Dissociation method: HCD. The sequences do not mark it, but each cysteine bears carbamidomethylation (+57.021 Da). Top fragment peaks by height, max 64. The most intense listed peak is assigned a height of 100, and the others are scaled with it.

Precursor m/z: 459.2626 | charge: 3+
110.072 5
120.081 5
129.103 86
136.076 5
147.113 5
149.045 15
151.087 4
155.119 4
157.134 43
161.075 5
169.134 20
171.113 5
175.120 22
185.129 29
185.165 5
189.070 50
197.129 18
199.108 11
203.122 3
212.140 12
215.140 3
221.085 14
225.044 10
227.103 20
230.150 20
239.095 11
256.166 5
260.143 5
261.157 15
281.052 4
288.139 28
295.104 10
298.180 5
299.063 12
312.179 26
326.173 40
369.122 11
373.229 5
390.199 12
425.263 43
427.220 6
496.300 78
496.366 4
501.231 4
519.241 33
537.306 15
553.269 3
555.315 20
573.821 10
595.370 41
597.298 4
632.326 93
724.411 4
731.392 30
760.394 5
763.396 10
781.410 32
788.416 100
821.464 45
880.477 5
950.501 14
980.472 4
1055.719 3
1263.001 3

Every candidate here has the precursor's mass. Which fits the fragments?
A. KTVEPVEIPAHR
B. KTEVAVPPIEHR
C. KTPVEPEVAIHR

C. For the b and y ions, the match counts are 6 for A, 4 for B and 13 for C.

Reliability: secure, 99%
Explained peaks: 110.072: imm. H, 175.120: y1, 212.140: b2-H2O, 230.150: b2, 312.179: y2, 326.173: int PVE, 425.263: y3, 427.220: int TPVE, 496.300: y4, 537.306: b5-H2O, 555.315: b5, 573.821: y10++, 595.370: y5, 724.411: y6, 763.396: b7-H2O, 781.410: b7, 821.464: y7, 880.477: b8, 950.501: y8